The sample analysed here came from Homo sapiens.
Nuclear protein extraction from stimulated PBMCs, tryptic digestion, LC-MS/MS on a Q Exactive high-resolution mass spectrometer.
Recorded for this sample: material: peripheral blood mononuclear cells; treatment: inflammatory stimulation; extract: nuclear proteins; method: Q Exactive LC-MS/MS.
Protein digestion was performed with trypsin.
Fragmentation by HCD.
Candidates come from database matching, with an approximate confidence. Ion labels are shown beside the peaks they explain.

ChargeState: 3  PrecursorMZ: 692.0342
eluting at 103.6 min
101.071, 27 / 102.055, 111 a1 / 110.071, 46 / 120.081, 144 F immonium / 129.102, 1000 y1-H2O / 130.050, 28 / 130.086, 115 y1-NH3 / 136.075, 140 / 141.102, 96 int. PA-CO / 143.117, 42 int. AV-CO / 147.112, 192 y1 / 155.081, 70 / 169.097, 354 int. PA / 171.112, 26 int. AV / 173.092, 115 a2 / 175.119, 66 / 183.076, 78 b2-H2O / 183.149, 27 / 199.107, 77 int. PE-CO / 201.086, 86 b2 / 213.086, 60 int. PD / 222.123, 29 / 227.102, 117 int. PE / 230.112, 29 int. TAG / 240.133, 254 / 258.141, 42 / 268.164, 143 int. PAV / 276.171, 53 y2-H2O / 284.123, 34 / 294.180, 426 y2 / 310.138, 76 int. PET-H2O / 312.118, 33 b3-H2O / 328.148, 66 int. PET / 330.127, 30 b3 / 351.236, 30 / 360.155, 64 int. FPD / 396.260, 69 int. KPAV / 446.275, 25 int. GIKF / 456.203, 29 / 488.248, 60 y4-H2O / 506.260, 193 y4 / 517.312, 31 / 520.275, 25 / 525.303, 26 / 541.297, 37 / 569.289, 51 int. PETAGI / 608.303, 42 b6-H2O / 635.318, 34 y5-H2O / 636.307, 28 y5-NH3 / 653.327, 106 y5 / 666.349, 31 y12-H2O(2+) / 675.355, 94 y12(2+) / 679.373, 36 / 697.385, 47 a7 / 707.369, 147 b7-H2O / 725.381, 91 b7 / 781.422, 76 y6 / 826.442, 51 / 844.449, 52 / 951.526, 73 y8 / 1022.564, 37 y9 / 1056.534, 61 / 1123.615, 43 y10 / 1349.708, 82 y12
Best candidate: EAEKPAVPETAGIKFPDFK, 99%
PTMs: none
Calculated mass: 2073.0783 Da
Mass error: +1.2 ppm
Bonds covered: 11 of 18
Source protein: DNA methyltransferase 1-associated protein 1 (DMAP1, Q9NPF5)
Position in protein: 298-316
Taxon: Homo sapiens
Observed mass: 2073.081 Da